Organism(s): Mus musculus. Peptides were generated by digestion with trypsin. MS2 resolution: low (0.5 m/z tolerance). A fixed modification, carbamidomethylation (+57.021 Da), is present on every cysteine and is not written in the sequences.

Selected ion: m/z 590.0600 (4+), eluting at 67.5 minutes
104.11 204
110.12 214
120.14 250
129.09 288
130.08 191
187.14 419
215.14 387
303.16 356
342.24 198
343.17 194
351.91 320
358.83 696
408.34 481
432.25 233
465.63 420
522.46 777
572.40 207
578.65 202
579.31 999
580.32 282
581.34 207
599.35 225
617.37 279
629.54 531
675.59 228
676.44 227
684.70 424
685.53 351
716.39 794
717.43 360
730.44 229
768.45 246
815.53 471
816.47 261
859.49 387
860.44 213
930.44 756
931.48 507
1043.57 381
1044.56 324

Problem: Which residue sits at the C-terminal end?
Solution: Arginine (R)

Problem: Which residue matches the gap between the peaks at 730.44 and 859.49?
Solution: Gap 129.05: glutamate (E), residue mass 129.04.

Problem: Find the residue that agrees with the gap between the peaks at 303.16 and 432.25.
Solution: A gap of 129.09 fits glutamate (E), residue mass 129.04.

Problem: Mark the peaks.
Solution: 303.16 = y2, 432.25 = y3, 579.31 = y4, 716.39 = y5, 358.83 = y5++, 815.53 = y6, 408.34 = y6++, 930.44 = y7, 1043.57 = y8, 522.46 = y8++, 578.65 = y9++, 629.54 = y10++, 617.37 = b5, 730.44 = b6, 859.49 = b7, 599.35 = b5-H2O, 104.11 = immonium M, 110.12 = immonium H, 120.14 = immonium F, 580.32 = y4 M+1, 717.43 = y5 M+1, 816.47 = y6 M+1, 860.44 = b7 M+1, 931.48 = y7 M+1

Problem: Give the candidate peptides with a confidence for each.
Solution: MEKDLLELQTLIDVHFEQR
Certainty: 0.99
Runners-up: none

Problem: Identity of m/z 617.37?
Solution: m/z 617.37 is labelled b5, which refers to the first 5 residues (MEKDL), charge 1+.

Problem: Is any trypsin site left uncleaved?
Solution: Yes; the enzyme missed 1, after K3.

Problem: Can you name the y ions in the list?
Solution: y2, y3, y4, y5, y6, y7, y8, y9 and y10.